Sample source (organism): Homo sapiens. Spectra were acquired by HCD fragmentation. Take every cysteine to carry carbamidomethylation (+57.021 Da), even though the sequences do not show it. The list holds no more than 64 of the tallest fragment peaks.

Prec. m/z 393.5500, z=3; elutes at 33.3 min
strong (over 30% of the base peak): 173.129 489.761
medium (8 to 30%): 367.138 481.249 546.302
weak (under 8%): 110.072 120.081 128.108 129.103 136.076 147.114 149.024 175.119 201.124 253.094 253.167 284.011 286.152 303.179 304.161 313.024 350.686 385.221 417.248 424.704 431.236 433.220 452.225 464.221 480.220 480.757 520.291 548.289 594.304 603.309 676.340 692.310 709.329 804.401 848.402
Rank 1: SLLRDYQQR
Confidence in the match: very strong, 99%
Mods: none
Monoisotopic mass: 1177.6204 Da
Error: +6.6 ppm
Matched intensity: 77%
Backbone bonds with an ion: 8 of 8
Organism: Homo sapiens
Precursor neutral mass: 1177.628 Da
Order not fixed by the main ion series: none
Peaks accounted for:
mz,ion
136.08,imm. Y
173.13,a2
175.12,y1
201.12,b2
286.15,y2-NH3
303.18,y2
385.22,internal LRD
424.70,y6-NH3^2+
431.24,y3
433.22,y6^2+
480.76,y7-H2O^2+
481.25,y7-NH3^2+
489.76,y7^2+
546.30,y8^2+
594.30,y4
692.31,y5-NH3
709.33,y5
848.40,y6-NH3